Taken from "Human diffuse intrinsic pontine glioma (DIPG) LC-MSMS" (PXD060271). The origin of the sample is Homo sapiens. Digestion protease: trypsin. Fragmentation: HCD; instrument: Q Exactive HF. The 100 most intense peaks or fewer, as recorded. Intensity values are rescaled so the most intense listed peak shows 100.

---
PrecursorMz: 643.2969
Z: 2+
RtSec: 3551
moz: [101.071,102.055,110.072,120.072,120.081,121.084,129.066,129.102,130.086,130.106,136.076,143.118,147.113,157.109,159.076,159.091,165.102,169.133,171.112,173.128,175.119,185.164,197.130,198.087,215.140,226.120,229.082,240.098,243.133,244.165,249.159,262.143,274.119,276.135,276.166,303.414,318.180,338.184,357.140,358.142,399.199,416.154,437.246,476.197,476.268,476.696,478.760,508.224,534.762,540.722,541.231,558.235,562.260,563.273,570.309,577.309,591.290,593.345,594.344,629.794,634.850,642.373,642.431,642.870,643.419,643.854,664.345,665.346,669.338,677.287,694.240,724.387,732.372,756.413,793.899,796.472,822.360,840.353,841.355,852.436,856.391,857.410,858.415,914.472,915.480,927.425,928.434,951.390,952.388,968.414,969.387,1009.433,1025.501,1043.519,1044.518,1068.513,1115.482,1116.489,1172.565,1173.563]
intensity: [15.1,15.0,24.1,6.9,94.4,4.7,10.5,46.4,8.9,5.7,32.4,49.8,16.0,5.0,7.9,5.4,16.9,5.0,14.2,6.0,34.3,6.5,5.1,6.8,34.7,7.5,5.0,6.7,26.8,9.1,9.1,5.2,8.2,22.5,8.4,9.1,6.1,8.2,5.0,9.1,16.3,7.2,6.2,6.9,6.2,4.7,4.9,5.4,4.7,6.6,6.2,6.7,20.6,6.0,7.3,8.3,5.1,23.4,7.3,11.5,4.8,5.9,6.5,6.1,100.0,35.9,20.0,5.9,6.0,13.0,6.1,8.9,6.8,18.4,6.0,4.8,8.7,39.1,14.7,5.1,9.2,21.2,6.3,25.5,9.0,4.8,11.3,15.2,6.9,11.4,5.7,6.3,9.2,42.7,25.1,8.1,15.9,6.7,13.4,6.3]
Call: GIFQYDYHDK
Conf.: 0.99
Mass error: +1.4 ppm | Explained intensity: 37% | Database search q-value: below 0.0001 | Protein match: FERM domain-containing protein 4A (FRMD4A, Q9P2Q2) | Position in protein: 239-248 | Observed mass: 1284.579 Da
Peak labels: 147.113 = y1; 262.143 = y2; 399.199 = y3; 562.260 = y4; 677.287 = y5; 840.353 = y6; 968.414 = y7; 1115.482 = y8; 558.235 = y8++; 171.112 = b2; 318.180 = b3; 129.102 = y1-H2O; 130.086 = y1-NH3; 951.390 = y7-NH3; 476.197 = y7-NH3++; 591.290 = b5-H2O; 143.118 = a2; 416.154 = internal DYH; 101.071 = imm Q; 110.072 = imm H; 120.081 = imm F; 136.076 = imm Y; 121.084 = imm F iso1; 130.106 = y1-H2O iso1; 476.696 = y7-NH3++ iso1; 841.355 = y6 iso1; 952.388 = y7-NH3 iso1; 1116.489 = y8 iso1